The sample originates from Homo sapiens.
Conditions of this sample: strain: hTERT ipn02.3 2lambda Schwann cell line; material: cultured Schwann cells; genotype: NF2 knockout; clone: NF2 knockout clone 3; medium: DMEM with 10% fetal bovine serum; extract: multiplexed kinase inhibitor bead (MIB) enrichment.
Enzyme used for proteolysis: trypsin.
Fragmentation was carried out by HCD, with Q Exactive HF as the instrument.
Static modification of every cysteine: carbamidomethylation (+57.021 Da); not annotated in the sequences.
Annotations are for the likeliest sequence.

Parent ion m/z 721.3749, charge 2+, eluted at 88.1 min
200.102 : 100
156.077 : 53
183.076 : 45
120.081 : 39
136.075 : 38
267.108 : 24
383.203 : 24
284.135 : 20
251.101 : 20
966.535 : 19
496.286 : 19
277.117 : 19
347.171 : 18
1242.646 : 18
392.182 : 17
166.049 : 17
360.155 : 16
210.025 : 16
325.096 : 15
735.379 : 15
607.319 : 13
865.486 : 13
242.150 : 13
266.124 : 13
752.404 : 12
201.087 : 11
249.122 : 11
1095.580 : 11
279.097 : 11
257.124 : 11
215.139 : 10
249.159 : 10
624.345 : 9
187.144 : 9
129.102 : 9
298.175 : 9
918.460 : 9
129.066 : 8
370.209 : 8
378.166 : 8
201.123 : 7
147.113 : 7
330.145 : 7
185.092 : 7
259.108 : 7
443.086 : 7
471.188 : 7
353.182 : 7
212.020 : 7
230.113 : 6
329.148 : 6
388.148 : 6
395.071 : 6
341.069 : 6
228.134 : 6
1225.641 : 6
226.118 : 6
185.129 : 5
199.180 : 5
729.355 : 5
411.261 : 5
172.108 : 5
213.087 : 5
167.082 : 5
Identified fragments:
mz,ion
120.081,F immonium
156.077,y(1)
172.108,a(2)
183.076,b(2)-NH3
187.144,internal TL-CO
200.102,b(2)
215.139,internal TL
228.134,internal VQ
242.150,internal LQ
249.122,internal FE-CO
257.124,internal QQ
259.108,internal FE-H2O
266.124,y(2)-H2O
267.108,y(2)-NH3
277.117,internal FE
284.135,y(2)
330.145,b(3)-NH3
347.171,b(3)
360.155,internal FET-H2O
370.209,internal LQQ
378.166,internal FET
383.203,y(3)
496.286,y(4)
607.319,y(5)-NH3
624.345,y(5)
735.379,y(6)-NH3
752.404,y(6)
865.486,y(7)
966.535,y(8)
1095.580,y(9)
1242.646,y(10)
Possible sequences:
- AQFETLQQLVQH | very strong
Modified residues: none
Theoretical neutral mass: 1440.7361 Da
Precursor error: -0.6 ppm
Backbone bonds with an ion: 10 of 11
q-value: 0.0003
From protein: Tyrosine-protein kinase Fyn (FYN, P06241)
Location: 219-230
Species: Homo sapiens
Measured neutral mass: 1440.735 Da
Order not fixed by the main ion series: A1-Q2